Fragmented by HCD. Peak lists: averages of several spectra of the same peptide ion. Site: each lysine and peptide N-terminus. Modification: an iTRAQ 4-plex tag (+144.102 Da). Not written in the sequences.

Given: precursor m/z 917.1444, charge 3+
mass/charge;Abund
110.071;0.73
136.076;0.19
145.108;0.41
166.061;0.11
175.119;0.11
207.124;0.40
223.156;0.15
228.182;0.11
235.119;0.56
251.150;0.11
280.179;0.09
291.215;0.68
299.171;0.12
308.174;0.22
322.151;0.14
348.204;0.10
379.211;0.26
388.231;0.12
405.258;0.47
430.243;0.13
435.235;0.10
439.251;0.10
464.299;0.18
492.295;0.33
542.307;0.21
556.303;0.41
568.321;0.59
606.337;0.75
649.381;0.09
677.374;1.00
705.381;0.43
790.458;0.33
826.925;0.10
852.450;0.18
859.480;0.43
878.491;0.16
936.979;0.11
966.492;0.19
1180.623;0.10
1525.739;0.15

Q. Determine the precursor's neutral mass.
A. With 1.00728 as the proton mass, (m/z − 1.00728) × 3 = 2748.411 Da.

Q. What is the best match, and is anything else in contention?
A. YALNALSPHISEETLNFHYNK (prob. 0.99)

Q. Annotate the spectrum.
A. {"y(1)": 291.215, "y(2)": 405.258, "y(3)": 568.321, "y(4)": 705.381, "y(5)": 852.450, "y(6)": 966.492, "y(8)": 1180.623, "y(11)": 1525.739, "y(14)^2": 936.979, "b(1)": 308.174, "b(2)": 379.211, "b(3)": 492.295, "b(4)": 606.337, "b(5)": 677.374, "b(6)": 790.458, "b(9)^2": 556.303, "y(2)-17": 388.231, "b(7)-18": 859.480, "b(14)-18^2": 826.925, "a(1)": 280.179, "a(3)": 464.299, "a(5)": 649.381, "int(PH-28)": 207.124, "int(HI-28)": 223.156, "int(PH)": 235.119, "int(HI)": 251.150, "int(ALN)": 299.171, "int(SPH)": 322.151, "int(PHI)": 348.204, "int(LSPH)": 435.235, "immonium H": 110.071, "immonium Y": 136.076, "cleaved tag": 145.108}

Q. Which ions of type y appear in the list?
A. y1, y2, y3, y4, y5, y6, y8, y11 and y14.

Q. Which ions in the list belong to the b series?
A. b1, b2, b3, b4, b5, b6 and b9.